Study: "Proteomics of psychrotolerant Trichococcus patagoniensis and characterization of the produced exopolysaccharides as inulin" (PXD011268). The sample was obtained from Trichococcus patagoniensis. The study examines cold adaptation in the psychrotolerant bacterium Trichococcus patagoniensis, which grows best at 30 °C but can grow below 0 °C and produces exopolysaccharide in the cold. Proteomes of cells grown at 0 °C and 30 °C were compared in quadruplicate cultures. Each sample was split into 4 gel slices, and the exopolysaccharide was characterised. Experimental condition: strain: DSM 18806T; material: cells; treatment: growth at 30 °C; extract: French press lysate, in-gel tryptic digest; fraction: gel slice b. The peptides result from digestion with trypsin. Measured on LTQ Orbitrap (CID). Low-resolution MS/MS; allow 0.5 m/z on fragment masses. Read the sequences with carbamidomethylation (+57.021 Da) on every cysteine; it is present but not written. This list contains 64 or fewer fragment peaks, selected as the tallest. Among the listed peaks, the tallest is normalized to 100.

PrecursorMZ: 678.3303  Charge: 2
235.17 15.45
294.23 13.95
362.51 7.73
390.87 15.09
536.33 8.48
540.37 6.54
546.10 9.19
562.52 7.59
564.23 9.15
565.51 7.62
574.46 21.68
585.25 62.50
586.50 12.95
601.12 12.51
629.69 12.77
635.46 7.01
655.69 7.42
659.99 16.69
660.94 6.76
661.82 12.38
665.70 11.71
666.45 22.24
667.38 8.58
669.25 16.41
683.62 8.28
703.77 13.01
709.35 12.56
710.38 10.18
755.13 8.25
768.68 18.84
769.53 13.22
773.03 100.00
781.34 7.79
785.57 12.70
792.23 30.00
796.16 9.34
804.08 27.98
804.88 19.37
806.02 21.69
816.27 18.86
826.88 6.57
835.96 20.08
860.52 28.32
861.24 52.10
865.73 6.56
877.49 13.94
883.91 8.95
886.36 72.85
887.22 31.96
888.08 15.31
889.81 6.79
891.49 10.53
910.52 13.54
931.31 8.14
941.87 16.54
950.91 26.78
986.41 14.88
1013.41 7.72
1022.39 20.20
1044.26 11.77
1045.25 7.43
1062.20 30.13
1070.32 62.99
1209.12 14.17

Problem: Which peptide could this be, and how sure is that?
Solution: DAVGEENYAIFK
Confidence: firm, 99%
Other possibilities: none

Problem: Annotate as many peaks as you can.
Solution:
294.23: y2
1013.41: y8
1070.32: y9
585.25: y10²⁺
601.12: b6
1062.20: b10
861.24: b8-NH3
931.31: b9-H2O
669.25: p-H2O²⁺

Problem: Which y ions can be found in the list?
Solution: y2, y8, y9 and y10.

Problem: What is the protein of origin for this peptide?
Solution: Lysine--tRNA ligase (lysS, A0A2T5IPC8), residues 99 to 110.